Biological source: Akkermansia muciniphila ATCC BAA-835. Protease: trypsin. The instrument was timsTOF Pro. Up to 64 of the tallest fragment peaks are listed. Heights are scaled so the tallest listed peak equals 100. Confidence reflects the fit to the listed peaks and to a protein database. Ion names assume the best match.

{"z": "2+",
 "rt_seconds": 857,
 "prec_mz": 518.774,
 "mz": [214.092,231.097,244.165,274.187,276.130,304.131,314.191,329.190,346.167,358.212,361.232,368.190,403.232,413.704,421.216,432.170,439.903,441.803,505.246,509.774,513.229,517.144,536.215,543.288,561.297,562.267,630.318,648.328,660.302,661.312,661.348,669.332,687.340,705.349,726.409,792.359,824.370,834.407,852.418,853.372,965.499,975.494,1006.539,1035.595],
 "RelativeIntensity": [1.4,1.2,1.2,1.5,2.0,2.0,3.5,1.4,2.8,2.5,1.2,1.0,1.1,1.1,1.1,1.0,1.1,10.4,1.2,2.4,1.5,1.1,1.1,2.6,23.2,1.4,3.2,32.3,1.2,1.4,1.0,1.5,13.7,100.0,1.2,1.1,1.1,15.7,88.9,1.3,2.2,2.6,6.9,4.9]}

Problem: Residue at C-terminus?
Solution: Arginine (R).

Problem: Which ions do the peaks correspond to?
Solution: y2 +VR (274.187), y3 +E (403.232), y5 +GT (561.297), y6 +S (648.328), y7 +G (705.349), y8 +F (852.418), y9 +L (965.499), y5-H2O (543.288), y6-H2O (630.318), y7-H2O (687.340), y8-H2O (834.407), int(TE) (231.097)

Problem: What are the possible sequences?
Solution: {"ALFGSGTEVR": 0.99}